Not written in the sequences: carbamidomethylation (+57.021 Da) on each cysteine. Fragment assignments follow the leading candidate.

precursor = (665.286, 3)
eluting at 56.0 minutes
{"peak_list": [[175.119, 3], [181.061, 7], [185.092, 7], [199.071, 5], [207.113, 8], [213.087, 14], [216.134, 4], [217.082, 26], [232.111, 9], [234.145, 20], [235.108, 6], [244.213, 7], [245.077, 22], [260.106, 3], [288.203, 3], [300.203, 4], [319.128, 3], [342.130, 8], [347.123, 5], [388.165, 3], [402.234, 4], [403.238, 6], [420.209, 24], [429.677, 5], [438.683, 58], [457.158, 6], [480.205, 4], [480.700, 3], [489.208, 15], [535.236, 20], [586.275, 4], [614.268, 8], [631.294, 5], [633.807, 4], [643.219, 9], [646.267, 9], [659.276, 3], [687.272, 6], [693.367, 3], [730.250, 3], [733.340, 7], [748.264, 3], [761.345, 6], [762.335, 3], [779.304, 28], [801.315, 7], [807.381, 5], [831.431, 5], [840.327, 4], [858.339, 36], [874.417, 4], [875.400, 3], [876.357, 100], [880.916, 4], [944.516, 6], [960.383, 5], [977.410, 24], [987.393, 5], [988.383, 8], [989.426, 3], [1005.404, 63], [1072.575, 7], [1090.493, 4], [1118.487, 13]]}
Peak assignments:
y2 234.15
y4 420.21
y5 535.24
y7 779.30
y8 876.36
y8++ 438.68
b2 245.08
b6 687.27
b7 801.32
b8 858.34
b8++ 429.68
b9 1005.40
b10 1118.49
y2-H2O 216.13
y6-H2O 646.27
b8-H2O 840.33
b9-H2O 987.39
b9-NH3 988.38
a2 217.08
a9 977.41
a10 1090.49
parent-H2O+++ 659.28
PD-CO internal 185.09
PD internal 213.09
PDE internal 342.13
PDEN(deam) internal 457.16
PDEN(deam)GE internal 643.22
ID: DEFGTHNGFIPDEN(deam)GESK, probability 99%
Chemical formula: C85H120N22O34
Calculated monoisotopic mass: 1992.8337 Da
Stretches of unproven order: D1-E2, F3-H6, D12-E13, G15-E16, S17-K18

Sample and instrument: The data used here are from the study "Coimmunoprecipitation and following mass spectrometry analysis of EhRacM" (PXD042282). The sample originates from Entamoeba histolytica HM-1:IMSS. Experimental condition: strain: HM-1:IMSS; material: trophozoites; genotype: HA-EhRacM overexpression; treatment: DSP crosslinking; medium: BIS medium; extract: anti-HA co-immunoprecipitation eluate. The peptides result from digestion with trypsin. Mass spectrometer used: Orbitrap Fusion Lumos.